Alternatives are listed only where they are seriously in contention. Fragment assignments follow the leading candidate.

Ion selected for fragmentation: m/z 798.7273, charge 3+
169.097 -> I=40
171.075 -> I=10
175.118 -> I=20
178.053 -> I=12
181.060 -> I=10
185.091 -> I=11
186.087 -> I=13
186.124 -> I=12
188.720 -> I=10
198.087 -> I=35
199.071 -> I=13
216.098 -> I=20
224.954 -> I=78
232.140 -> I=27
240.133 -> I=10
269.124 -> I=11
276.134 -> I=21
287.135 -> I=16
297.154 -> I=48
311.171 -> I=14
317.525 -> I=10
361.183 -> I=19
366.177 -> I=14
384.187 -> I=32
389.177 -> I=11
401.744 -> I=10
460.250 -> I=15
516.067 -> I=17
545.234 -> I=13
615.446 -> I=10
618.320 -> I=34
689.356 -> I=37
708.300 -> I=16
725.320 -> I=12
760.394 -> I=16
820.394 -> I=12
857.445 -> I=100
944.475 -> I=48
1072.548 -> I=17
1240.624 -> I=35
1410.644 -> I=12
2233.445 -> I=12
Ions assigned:
  175.118 y1 +R
  232.140 y2 +G
  361.183 y3 +Q[Deamidated]
  460.250 y4 +V
  618.320 y6 +GT
  689.356 y7 +A
  760.394 y8 +A
  857.445 y9 +P
  944.475 y10 +S
  1240.624 y13 +PAQ
  216.098 b2 +QS
  287.135 b3 +A
  725.320 b6 +FQY
  198.087 b2-H2O
  199.071 b2-NH3
  269.124 b3-H2O
  545.234 b5-NH3
  708.300 b6-NH3
  820.394 b7-H2O
  169.097 internal-PA
  185.091 internal-SP
  240.133 internal-PAA
  276.134 internal-FQ
  297.154 internal-PAQ
  384.187 internal-PAQS
Possible identities:
  QSAFQYLQSTPAQSPAAGTVQ[Deamidated]GR	99%
Modified residues: deamidation on Q21
Error: -0.5 ppm
Explained intensity: 71%
Protein match: Cartilage intermediate layer protein 1 (CILP, O75339)
Precursor neutral mass: 2393.160 Da

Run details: Organism of origin: Homo sapiens. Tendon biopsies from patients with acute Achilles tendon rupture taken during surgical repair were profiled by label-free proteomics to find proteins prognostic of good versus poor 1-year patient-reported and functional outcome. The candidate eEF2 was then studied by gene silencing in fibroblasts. Experimental condition: material: Achilles tendon biopsy; clinical group: acute Achilles tendon rupture; method: C18 nanoLC, Q Exactive HF, data-dependent HCD. Digestion of the proteins employed trypsin. Fragmentation type: HCD.